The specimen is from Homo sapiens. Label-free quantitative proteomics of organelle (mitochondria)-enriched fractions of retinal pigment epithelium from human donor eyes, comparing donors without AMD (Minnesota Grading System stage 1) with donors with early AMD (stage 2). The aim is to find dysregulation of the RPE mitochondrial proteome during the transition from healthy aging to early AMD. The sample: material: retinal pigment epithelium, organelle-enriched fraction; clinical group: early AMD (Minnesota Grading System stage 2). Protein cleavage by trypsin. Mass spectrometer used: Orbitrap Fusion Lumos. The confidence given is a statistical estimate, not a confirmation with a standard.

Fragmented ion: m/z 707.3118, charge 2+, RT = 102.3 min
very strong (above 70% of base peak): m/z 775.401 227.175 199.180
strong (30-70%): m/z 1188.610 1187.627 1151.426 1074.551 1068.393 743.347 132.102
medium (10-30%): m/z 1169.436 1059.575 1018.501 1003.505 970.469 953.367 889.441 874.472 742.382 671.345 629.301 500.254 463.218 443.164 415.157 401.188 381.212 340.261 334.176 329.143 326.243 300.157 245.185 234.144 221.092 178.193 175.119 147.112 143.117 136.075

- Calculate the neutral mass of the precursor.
  By the relation M = (m/z − 1.00728) × 2, M is 1412.609 Da.

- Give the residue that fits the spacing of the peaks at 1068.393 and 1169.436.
  Spacing 101.043 -> threonine (T), residue mass 101.048.

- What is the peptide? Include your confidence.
  - YGLEGGC[Carbamidomethyl]TDDTLL 99%

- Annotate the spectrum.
  227.18 [y2-18] | 1151.43 [b11-18] | 132.10 [y1] | 1068.39 [b10] | 136.08 [imm. Y] | 1169.44 [b11] | 953.37 [b9] | 245.19 [y2] | 334.18 [b3] | 221.09 [b2] | 463.22 [b4] | 300.16 [int. GLE]

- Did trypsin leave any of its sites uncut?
  None present.

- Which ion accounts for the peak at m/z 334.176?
  The identity of the m/z 334.176 peak is b3: the first 3 residues (YGL), charge 1+.

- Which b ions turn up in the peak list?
  b2, b3, b4, b9, b10 and b11.